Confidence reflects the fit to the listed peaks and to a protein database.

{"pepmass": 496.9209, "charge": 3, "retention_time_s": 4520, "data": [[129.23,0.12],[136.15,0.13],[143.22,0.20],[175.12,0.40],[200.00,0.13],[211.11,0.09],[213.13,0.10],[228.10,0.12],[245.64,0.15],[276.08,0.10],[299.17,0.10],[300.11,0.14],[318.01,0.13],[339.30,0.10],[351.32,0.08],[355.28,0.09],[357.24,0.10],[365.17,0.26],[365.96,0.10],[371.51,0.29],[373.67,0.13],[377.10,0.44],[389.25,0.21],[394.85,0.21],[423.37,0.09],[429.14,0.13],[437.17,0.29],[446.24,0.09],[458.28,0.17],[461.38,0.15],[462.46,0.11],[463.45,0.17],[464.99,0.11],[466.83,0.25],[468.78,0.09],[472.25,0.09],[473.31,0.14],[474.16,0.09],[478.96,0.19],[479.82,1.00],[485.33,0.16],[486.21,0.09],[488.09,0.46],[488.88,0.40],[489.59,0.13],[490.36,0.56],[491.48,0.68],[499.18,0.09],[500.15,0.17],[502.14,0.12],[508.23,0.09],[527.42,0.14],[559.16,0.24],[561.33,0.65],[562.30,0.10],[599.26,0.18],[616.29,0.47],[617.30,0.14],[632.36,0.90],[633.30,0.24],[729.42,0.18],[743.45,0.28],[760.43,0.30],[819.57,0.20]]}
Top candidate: VQAMDALQAALSDR
Conf.: very high
Modified residues: none | Elemental formula: C61H105N19O22S | Precursor error: +0.4 ppm | Matched intensity: 40% | Cleavages seen: 9 of 13 | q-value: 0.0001 | Organism: Methylorubrum extorquens
Peak labels: 175.12 -> y1, 211.11 -> b2-NH3, 228.10 -> b2, 299.17 -> b3, 365.17 -> b7²⁺, 377.10 -> y3, 437.17 -> y8²⁺, 464.99 -> b9²⁺, 472.25 -> y4-H2O, 490.36 -> y4, 561.33 -> y5, 562.30 -> y5 iso1, 599.26 -> b6-NH3, 616.29 -> b6, 617.30 -> b6 iso1, 632.36 -> y6, 633.30 -> y6 iso1, 729.42 -> b7, 760.43 -> y7

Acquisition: The sample analysed here came from Methylorubrum extorquens PA1. The sample: strain: PA1; material: bacterial cells; setting: in planta (Arabidopsis thaliana phyllosphere). Digestion of the proteins employed trypsin. Which instrument and fragmentation? Orbitrap Fusion and HCD. Expect fragment mass errors of up to 0.5 m/z.